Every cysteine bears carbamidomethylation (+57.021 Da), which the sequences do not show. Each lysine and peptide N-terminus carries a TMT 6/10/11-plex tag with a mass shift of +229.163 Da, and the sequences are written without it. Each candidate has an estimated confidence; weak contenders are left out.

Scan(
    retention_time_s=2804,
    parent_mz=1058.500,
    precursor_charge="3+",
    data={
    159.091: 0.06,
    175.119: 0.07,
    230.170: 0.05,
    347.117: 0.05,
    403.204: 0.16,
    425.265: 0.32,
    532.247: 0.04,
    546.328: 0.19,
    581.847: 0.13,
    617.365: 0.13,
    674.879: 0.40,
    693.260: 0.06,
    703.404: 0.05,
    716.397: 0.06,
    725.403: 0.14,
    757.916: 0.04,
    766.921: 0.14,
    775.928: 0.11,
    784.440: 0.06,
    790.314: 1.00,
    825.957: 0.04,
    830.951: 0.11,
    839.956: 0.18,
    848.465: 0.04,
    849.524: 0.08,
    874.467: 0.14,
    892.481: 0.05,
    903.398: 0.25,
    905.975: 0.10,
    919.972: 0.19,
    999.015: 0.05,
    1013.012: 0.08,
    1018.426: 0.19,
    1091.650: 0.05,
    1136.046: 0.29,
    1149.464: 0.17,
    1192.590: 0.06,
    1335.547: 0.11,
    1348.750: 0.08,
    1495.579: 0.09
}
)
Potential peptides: none found
Precursor neutral mass: 3172.478 Da

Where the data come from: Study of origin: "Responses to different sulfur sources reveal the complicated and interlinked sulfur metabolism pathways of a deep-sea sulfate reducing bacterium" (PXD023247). Source species: Oceanidesulfovibrio marinus. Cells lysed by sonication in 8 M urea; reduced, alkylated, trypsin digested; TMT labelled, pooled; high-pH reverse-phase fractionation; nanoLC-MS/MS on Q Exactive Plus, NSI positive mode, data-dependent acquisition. Recorded for this sample: run type: fraction series; strain: CS1; material: cells. The protease here was trypsin. Precursors were fragmented using HCD; instrument: Q Exactive Plus.